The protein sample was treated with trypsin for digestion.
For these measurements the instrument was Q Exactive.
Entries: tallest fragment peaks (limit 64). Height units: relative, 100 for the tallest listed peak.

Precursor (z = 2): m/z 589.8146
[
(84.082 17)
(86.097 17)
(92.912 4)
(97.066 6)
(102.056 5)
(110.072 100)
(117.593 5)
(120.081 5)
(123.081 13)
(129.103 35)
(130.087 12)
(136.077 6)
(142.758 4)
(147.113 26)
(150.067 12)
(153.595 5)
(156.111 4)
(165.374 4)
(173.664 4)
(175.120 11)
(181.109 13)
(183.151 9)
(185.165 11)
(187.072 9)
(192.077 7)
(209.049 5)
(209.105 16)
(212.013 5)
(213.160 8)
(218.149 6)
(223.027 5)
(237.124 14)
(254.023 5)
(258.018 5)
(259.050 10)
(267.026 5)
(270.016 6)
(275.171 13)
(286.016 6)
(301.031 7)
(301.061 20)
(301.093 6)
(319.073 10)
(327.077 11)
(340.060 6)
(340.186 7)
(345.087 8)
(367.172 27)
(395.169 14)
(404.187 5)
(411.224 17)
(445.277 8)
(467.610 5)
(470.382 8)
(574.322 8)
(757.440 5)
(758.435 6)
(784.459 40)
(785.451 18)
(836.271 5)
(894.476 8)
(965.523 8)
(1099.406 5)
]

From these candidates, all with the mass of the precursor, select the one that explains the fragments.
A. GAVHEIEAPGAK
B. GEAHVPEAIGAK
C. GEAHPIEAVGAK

C; GEAHPIEAVGAK.

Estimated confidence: very strong
Fragment assignments: 84.082 immonium K-NH3, 86.097 immonium L/I, 102.056 immonium E, 110.072 immonium H, 129.103 y1-H2O, 130.087 y1-NH3, 147.113 y1, 187.072 b2, 218.149 y2, 275.171 y3, 340.186 int PIE, 367.172 a4, 395.169 b4, 411.224 int PIEA, 445.277 y5, 574.322 y6, 784.459 y8